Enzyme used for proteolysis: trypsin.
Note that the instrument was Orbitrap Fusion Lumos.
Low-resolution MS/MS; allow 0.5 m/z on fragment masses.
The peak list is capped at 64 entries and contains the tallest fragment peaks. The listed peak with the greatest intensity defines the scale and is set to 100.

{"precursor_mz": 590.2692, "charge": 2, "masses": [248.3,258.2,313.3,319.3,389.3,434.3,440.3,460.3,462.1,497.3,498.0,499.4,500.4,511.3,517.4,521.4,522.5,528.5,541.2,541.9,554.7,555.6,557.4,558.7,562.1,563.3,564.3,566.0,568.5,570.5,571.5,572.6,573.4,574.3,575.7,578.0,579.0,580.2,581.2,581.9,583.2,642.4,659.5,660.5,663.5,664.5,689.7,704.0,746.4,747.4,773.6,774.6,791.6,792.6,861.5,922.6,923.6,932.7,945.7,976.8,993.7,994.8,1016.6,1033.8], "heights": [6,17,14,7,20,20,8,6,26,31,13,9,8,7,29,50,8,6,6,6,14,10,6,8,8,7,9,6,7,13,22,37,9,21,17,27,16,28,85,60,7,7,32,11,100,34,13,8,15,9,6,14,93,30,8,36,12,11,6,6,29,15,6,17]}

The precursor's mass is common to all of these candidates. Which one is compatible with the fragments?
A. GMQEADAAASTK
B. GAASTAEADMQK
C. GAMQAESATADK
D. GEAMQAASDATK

D. Matching b and y ions: 7 for A, 6 for B, 6 for C and 19 for D.

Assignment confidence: confident
What each peak is: 248.3 is y2 +TK, 319.3 is y3 +A, 434.3 is y4 +D, 521.4 is y5 +S, 663.5 is y7 +AA, 791.6 is y8 +Q, 922.6 is y9 +M, 462.1 is y9++, 993.7 is y10 +A, 497.3 is y10++, 562.1 is y11++ +E, 258.2 is b3 +GEA, 389.3 is b4 +M, 517.4 is b5 +Q, 659.5 is b7 +AA, 746.4 is b8 +S, 861.5 is b9 +D, 932.7 is b10 +A, 574.3 is y6-H2O, 773.6 is y8-H2O, 774.6 is y8-NH3, 499.4 is b5-H2O, 570.5 is b6-H2O, 571.5 is b6-NH3, 642.4 is b7-NH3, 1016.6 is b11-NH3, 581.2 is precursor-H2O++, 522.5 is y5 isotope, 660.5 is b7 isotope, 664.5 is y7 isotope, 747.4 is b8 isotope, 792.6 is y8 isotope, 923.6 is y9 isotope, 994.8 is y10 isotope